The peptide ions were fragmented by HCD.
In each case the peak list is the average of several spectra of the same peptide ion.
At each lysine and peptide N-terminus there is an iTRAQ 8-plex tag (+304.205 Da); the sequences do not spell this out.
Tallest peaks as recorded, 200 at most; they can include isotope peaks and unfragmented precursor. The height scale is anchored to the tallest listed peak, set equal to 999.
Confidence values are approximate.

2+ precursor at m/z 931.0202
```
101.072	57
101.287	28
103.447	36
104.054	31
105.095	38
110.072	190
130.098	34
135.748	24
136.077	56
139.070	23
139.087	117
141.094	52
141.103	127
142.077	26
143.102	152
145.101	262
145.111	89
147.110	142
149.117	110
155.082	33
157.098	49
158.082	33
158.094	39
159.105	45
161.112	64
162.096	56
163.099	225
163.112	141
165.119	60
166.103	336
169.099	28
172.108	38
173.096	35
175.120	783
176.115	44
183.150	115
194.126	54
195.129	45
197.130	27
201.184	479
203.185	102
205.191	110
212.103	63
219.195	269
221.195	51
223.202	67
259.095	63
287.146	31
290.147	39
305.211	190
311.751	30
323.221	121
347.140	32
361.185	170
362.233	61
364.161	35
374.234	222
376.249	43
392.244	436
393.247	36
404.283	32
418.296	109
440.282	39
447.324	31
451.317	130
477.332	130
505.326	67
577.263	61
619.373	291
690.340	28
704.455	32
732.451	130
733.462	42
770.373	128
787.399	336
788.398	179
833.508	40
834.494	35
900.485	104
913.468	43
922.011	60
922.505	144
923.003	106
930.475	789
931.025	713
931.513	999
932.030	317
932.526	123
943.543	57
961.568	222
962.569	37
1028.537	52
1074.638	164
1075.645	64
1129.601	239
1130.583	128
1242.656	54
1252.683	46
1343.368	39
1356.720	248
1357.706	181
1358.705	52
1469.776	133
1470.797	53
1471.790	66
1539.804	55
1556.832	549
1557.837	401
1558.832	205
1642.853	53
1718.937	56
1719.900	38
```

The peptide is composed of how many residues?
14 residues in total.

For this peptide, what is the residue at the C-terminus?
R, arginine.

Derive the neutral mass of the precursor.
1860.026 Da, found by subtracting 1.00728 from the m/z and multiplying the difference by 2.

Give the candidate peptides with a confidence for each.
* SINLTQLPISEADR, 99%

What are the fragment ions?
{"101.072": "imm Q", "158.094": "y1-17", "175.120": "y1", "290.147": "y2", "305.211": "cleaved tag", "361.185": "y3", "392.244": "b1", "393.247": "b1+i", "477.332": "a2", "505.326": "b2", "577.263": "y5", "619.373": "b3", "690.340": "y6", "704.455": "a4", "732.451": "b4", "733.462": "b4+i", "770.373": "y7-17", "787.399": "y7", "788.398": "y7+i", "833.508": "b5", "900.485": "y8", "922.011": "precursor-18(2+)", "922.505": "precursor-17(2+)", "923.003": "precursor-17(2+)+i", "931.025": "precursor(2+)", "931.513": "precursor(2+)+i", "932.030": "precursor(2+)+2i", "932.526": "precursor(2+)+3i", "943.543": "b6-18", "961.568": "b6", "962.569": "b6+i", "1028.537": "y9", "1074.638": "b7", "1075.645": "b7+i", "1129.601": "y10", "1242.656": "y11", "1356.720": "y12", "1357.706": "y12+i", "1358.705": "y12+2i", "1469.776": "y13", "1470.797": "y13+i", "1471.790": "y13+2i"}